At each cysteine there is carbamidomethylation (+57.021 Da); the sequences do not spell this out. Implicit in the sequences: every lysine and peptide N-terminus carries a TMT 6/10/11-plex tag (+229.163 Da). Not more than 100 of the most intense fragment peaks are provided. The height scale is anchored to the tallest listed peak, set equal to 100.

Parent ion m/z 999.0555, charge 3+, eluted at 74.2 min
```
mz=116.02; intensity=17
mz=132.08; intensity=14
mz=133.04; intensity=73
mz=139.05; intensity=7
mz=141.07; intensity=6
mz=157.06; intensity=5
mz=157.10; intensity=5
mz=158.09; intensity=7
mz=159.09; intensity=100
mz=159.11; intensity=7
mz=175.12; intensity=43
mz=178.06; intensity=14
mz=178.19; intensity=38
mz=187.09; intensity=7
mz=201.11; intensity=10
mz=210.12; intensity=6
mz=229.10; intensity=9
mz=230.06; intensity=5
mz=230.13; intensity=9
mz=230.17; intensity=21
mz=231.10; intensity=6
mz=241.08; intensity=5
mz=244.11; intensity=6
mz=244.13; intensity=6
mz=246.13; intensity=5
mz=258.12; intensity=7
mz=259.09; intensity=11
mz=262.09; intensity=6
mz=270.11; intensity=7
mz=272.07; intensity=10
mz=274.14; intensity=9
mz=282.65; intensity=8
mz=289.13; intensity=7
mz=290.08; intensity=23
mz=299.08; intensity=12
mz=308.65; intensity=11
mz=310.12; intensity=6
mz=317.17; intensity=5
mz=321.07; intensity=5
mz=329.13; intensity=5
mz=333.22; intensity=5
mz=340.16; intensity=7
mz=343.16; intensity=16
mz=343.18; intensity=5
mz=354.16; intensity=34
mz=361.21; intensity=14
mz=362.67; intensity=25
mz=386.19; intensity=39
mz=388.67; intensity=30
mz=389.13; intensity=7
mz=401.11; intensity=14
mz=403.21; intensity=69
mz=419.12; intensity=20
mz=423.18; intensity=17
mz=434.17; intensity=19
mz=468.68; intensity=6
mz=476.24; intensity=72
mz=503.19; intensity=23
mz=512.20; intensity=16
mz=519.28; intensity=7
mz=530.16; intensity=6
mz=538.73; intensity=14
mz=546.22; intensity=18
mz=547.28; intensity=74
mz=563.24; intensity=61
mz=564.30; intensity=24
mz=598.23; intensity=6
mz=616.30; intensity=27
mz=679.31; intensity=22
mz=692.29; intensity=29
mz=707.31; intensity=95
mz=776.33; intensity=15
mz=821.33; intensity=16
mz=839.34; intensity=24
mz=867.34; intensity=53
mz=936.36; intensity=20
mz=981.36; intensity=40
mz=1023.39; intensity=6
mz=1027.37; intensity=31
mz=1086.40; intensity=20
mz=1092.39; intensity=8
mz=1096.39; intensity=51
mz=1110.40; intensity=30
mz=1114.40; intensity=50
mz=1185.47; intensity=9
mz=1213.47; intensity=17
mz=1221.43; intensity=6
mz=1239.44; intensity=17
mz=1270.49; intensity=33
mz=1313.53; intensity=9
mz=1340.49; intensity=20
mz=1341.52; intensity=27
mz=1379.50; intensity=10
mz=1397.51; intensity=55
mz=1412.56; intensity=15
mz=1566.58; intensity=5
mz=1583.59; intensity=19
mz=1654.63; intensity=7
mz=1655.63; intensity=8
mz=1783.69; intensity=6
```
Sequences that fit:
1) MDACCCSVGAAWGTEECEECPMR	confident
Mass error: +1.4 ppm
Explained intensity: 74%
From protein: Fibrillin-1 (FBN1, P35555)
Protein's organism: Homo sapiens
Measured neutral mass: 2994.145 Da
Order not shown by the fragments: P21-M22
Fragment assignments:
133.04 → C(cam) immonium
157.10 → internal-VG
158.09 → y1-NH3
159.09 → W immonium
175.12 → y1
201.11 → internal-PM-CO
229.10 → internal-PM
230.13 → internal-AW-CO
230.17 → whole tag
231.10 → internal-TE
241.08 → internal-EE-H2O
244.11 → internal-WG
244.13 → internal-SVG
258.12 → internal-AW
259.09 → internal-EE
262.09 → internal-EC-CO
272.07 → internal-EC-H2O
289.13 → y2-NH3
290.08 → internal-EC
321.07 → internal-CC
333.22 → a1
361.21 → b1
386.19 → y3-NH3
389.13 → internal-CPM
401.11 → internal-EEC-H2O
403.21 → y3
419.12 → internal-EEC
476.24 → b2
519.28 → a3
546.22 → y4-NH3
547.28 → b3
563.24 → y4
679.31 → a4
692.29 → y5
707.31 → b4
821.33 → y6
839.34 → a5
867.34 → b5
981.36 → y7
1027.37 → b6
1086.40 → a7
1092.39 → y8-H2O
1096.39 → b7-H2O
1110.40 → y8
1114.40 → b7
1185.47 → a8
1213.47 → b8
1221.43 → y9-H2O
1239.44 → y9
1270.49 → b9
1313.53 → a10
1340.49 → y10
1341.52 → b10
1379.50 → y11-H2O
1397.51 → y11
1412.56 → b11
1583.59 → y12
1654.63 → y13
1655.63 → y13 isotope

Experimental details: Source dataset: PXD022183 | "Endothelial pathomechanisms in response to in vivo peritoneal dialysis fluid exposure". The sample was obtained from Homo sapiens. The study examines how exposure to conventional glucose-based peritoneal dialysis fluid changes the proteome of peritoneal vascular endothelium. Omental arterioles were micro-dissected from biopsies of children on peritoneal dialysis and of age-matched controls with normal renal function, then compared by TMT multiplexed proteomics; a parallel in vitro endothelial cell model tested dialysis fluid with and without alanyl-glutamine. Enzyme used for proteolysis: trypsin. The instrument in this experiment was Q Exactive; ions were fragmented by HCD.